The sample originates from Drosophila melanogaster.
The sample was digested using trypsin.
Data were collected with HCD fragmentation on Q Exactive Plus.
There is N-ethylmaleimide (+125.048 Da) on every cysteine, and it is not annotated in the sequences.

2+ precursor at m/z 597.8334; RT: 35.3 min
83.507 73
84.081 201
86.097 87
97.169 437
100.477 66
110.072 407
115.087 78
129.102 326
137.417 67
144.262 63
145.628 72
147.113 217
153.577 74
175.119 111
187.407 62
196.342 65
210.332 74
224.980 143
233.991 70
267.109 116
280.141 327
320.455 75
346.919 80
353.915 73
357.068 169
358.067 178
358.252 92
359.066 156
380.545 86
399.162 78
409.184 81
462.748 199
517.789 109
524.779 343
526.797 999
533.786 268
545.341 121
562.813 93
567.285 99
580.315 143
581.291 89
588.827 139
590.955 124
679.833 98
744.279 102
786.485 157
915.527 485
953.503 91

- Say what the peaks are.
  147.113 y1 | 545.341 y4 | 786.485 y6 | 915.527 y7 | 526.797 y8++ | 280.141 b3 | 409.184 b4 | 524.779 b9++ | 129.102 y1-H2O | 517.789 y8-H2O++ | 115.087 a2 | 588.827 prec-H2O++ | 267.109 int HE | 84.081 K-NH3 immonium | 86.097 L/I immonium | 110.072 H immonium

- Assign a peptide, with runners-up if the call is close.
  AAHEQLRLEK (confidence 0.99)

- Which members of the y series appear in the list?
  y1, y4, y6, y7 and y8.

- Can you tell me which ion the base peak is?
  The peak at m/z 526.797 belongs to y8++, i.e. the last 8 residues (HEQLRLEK), charge 2+.

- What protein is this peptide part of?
  Protein lava lamp (lva, Q8MSS1), residues 1294 to 1303.

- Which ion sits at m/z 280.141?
  You are looking at b3 at m/z 280.141, which corresponds to the first 3 residues (AAH), charge 1+.